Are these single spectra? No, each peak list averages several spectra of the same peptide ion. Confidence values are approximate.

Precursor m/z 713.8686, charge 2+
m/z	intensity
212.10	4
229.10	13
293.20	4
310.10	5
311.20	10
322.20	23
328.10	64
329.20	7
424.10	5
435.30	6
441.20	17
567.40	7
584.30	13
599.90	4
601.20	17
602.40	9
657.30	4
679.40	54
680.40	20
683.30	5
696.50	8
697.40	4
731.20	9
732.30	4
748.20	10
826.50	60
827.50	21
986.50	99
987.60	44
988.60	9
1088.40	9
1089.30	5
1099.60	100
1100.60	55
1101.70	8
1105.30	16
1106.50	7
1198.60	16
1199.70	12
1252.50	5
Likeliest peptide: NNVLC[Carbamidomethyl]FPFIFR
Probability correct: 99%
Modified residues: carbamidomethylation on C5
Chemical formula: C68H99N17O15S
Calculated monoisotopic mass: 1425.7227 Da
Explained intensity: 86%
Protein's organism: Escherichia coli
Residues the ladder does not order: P7-F8
Annotated peaks: y2 at 322.20; y3 at 435.30; y5 at 679.40; y6 at 826.50; y7 at 986.50; y8 at 1099.60; y9 at 1198.60; y9(2+) at 599.90; y10(2+) at 657.30; b2 at 229.10; b3 at 328.10; b4 at 441.20; b5 at 601.20; b6 at 748.20; b10 at 1252.50; b2-NH3 at 212.10; b3-H2O at 310.10; b3-NH3 at 311.20; b4-NH3 at 424.10; b5-NH3 at 584.30; y5 13C at 680.40; y6 13C at 827.50; y7 13C at 987.60; y8 13C at 1100.60; y9 13C at 1199.70

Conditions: Source organism: Escherichia coli. Note that fragmentation was by CID. Fragments were measured at unit resolution, so match them within 0.5 m/z.